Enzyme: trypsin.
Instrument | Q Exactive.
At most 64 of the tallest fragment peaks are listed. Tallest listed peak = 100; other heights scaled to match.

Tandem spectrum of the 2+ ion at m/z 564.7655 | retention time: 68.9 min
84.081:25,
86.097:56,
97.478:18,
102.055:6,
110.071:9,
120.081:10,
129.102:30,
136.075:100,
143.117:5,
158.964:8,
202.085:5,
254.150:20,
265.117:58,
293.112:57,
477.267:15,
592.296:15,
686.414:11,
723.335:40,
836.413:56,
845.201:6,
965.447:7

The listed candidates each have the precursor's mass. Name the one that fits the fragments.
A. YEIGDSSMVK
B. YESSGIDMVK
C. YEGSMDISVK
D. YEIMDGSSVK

Final answer: D, YEIMDGSSVK.

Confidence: 99%
Identified fragments:
m/z 477.267: y5
m/z 592.296: y6
m/z 723.335: y7
m/z 836.413: y8
m/z 965.447: y9
m/z 293.112: b2
m/z 129.102: y1-H2O
m/z 265.117: a2
m/z 84.081: immonium K-NH3
m/z 86.097: immonium L/I
m/z 102.055: immonium E
m/z 136.075: immonium Y